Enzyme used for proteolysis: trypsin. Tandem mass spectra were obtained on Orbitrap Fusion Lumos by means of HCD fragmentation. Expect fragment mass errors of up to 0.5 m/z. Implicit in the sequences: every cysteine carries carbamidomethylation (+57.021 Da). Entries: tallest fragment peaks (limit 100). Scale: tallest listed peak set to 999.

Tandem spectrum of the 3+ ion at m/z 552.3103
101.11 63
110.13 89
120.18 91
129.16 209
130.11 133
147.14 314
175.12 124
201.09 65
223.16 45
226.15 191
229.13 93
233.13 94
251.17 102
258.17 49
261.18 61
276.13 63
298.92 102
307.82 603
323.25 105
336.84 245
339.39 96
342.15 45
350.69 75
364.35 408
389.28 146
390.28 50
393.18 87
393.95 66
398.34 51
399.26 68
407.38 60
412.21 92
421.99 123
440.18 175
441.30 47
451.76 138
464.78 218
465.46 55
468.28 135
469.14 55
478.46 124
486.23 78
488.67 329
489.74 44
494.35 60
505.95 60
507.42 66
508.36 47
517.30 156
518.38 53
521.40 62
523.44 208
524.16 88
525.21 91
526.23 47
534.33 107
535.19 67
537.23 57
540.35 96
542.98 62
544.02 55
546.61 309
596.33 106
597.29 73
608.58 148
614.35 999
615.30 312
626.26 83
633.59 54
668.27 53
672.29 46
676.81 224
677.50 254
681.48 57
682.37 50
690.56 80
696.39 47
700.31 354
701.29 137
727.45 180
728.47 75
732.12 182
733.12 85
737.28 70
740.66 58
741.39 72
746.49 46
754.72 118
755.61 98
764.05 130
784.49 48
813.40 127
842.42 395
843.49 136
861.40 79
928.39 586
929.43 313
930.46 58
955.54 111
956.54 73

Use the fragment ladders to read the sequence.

Charge 3+ and m/z 552.3103 put the neutral mass of the precursor at 1653.909 Da.

The y-ion series, read from the C-terminus, with a start of 19.018 (water plus a proton):
y1 147.14: +128.12 = K/Q
y2 276.13: +128.99 = E
y3 389.28: +113.15 = L/I
y4 517.30: +128.02 = K/Q
y5 614.35: +97.05 = P
y6 727.45: +113.10 = L/I
y7 842.42: +114.97 = D
y8 955.54: +113.12 = L/I
Intact peptide (MH+) less the final y ion: 699.38 = a gap that this step does not resolve

b ions in order from the N-terminus, measured from a proton (1.007):
b2 175.12: +174.11 = maybe S + S
b4 440.18: +265.06 = a gap that may be H + K/Q (this step gives no order)
b6 700.31: +260.13 = a gap that may be E + M, or F + L/I, or L/I + M(+15.99), or P + Y (this step gives no order)
b7 813.40: +113.09 = L/I
b8 928.39: +114.99 = D

Putting the steps together: <174.11><265.06><260.13>LDLP(K/Q)LE(K/Q). This is not a full sequence. L is written for L/I.

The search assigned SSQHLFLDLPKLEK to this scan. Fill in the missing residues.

SS accounts for the 174.11 gap (calc. 174.064).
QH accounts for the 265.06 gap (calc. 265.117).
LF accounts for the 260.13 gap (calc. 260.152).
Whole peptide: calculated 1653.909 Da, measured 1653.909.

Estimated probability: 0.99
Peak assignments: 110.13 is Imm-H | 120.18 is Imm-F | 147.14 is y1 | 175.12 is b2 | 258.17 is y2-H2O | 276.13 is y2 | 307.82 is y5^2 | 350.69 is b6^2 | 364.35 is y6^2 | 389.28 is y3 | 390.28 is y3 isotope | 407.38 is b7^2 | 412.21 is a4 | 421.99 is y7^2 | 440.18 is b4 | 441.30 is b4 isotope | 464.78 is b8^2 | 478.46 is y8^2 | 517.30 is y4 | 518.38 is y4 isotope | 521.40 is b9^2 | 525.21 is a5 | 546.61 is p-H2O^3 | 596.33 is y5-H2O | 608.58 is y10^2 | 614.35 is y5 | 615.30 is y5 isotope | 676.81 is y11^2 | 690.56 is b12^2 | 700.31 is b6 | 701.29 is b6 isotope | 727.45 is y6 | 728.47 is y6 isotope | 784.49 is y13^2 | 813.40 is b7 | 842.42 is y7 | 843.49 is y7 isotope | 928.39 is b8 | 929.43 is b8 isotope | 955.54 is y8 | 956.54 is y8 isotope